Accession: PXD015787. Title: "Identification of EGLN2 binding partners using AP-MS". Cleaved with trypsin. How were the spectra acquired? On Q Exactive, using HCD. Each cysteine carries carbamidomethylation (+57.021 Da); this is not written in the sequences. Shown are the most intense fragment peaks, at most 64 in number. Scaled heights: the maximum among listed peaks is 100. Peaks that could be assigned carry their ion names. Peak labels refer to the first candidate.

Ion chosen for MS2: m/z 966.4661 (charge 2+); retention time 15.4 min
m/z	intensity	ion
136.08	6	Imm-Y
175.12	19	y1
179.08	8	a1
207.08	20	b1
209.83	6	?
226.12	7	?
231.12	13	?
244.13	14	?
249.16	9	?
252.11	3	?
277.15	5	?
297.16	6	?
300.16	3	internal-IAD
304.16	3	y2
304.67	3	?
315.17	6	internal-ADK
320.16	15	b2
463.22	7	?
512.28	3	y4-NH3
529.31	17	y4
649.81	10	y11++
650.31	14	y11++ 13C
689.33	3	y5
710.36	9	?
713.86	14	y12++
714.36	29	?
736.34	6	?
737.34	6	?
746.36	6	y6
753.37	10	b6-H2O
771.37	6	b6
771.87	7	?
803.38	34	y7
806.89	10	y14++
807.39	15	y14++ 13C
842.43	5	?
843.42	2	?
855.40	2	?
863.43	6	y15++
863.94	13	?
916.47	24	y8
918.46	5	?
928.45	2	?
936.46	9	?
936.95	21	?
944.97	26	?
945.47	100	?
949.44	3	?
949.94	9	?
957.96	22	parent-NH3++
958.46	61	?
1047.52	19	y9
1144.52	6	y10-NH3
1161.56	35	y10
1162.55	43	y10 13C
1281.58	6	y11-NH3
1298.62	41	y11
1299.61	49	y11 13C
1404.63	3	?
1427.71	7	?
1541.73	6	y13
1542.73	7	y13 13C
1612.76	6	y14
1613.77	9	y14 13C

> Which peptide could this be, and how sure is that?
(carb)-YIADKHNMLGGCPKER
How sure: fairly high